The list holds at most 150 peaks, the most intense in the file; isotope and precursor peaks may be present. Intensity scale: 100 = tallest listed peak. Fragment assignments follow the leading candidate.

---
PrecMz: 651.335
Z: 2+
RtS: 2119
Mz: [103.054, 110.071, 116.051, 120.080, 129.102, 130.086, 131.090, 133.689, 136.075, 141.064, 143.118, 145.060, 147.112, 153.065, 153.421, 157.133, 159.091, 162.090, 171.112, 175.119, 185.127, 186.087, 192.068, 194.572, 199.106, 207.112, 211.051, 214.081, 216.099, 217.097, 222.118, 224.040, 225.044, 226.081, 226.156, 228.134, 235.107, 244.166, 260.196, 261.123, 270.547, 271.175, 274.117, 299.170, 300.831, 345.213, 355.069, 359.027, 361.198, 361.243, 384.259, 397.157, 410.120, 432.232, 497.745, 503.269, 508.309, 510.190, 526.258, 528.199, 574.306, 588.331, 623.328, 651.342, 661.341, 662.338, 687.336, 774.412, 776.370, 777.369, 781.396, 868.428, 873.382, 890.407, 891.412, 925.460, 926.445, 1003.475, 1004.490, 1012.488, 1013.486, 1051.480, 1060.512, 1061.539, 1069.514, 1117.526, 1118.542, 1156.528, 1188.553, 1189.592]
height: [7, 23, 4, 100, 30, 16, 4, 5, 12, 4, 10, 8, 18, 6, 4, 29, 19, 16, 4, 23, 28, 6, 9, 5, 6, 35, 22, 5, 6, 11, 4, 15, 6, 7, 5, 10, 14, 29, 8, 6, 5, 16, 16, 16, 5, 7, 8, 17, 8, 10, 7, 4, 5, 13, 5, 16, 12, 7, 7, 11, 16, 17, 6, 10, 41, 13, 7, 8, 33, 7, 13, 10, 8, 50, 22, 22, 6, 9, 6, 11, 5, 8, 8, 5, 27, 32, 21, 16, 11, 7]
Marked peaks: y1 +R 175.12, y2 +W 361.20, y3 +A 432.23, y4 +A 503.27, y5 +A 574.31, y6 +S 661.34, y7 +D 776.37, y8 +N 890.41, y9 +L 1003.48, y10 +G 1060.51, y11 +G 1117.53, y12 +A 1188.55, b2 +LA 185.13, b4 +GG 299.17, y8-NH3 873.38, a2 157.13, a4 271.18, int. AGG 186.09, int. GGL 228.13, imm W 159.09, y6 M+1 662.34, y7 M+1 777.37, y8 M+1 891.41
Suggested sequence: LAGGLNDSAAAWR
Confidence: 99%
Alternatives: nothing close
PTMs: none; Molecular formula: C56H88N18O18; Calculated mass: 1300.6524 Da; Explained intensity: 35%; Bonds covered: 12 of 12; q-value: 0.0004; Measured neutral mass: 1300.655 Da; Order taken from the database: none

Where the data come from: Protease for the digest: trypsin. Instrument | Q Exactive HF.